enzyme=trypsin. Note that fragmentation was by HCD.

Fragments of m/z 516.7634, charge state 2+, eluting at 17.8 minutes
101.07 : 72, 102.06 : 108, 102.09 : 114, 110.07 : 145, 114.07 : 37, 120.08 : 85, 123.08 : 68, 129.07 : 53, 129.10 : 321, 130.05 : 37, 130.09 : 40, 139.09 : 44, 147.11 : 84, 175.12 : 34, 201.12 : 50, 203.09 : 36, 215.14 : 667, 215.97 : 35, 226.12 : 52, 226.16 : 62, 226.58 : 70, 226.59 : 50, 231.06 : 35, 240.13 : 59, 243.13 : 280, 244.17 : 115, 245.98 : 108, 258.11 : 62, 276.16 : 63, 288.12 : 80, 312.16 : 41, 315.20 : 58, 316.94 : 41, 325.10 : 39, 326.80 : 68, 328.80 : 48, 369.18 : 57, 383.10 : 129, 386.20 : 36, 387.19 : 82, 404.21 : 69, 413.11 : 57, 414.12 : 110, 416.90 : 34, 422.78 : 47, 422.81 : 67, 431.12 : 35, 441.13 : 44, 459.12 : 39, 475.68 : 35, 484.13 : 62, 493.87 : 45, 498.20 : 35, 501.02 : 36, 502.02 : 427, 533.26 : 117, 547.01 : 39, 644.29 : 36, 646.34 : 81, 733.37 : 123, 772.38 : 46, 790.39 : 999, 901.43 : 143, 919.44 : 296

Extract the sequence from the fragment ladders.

The precursor appears at m/z 516.7634 with charge 2+; its neutral mass is 1031.512 Da.

y ladder (C-terminus first), start = water + proton (19.018):
y1 147.11: +128.09 = K
y2 276.16: +129.05 = E
y3 404.21: +128.05 = Q
y4 533.26: +129.05 = E
y5 646.34: +113.08 = L/I
y6 733.37: +87.03 = S
y7 790.39: +57.02 = G
y8 919.44: +129.05 = E
MH+ exceeds the last y ion by 113.08, corresponding to L/I

Beginning at a proton (1.007), read the b ions from the N-terminus:
b2 243.13: +242.12 = a gap, perhaps E + L/I, or K + N
b4 387.19: +144.06 = a gap, perhaps G + S

The sequence assigned to this spectrum is LEGSLEQEK, and its computed mass is 1031.514 Da. Note that the steps do not separate L from I.

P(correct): 0.99
Marked peaks: 790.39 y7 | 215.14 a2 | 129.10 y1-H2O | 919.44 y8 | 243.13 b2 | 901.43 y8-H2O | 733.37 y6 | 533.26 y4 | 102.06 imm(E) | 147.11 y1 | 387.19 b4 | 646.34 y5 | 101.07 imm(Q) | 404.21 y3 | 276.16 y2 | 258.11 int(EQ) | 369.18 b4-H2O | 201.12 int(SL) | 772.38 y7-H2O | 130.09 y1-NH3 | 386.20 y3-H2O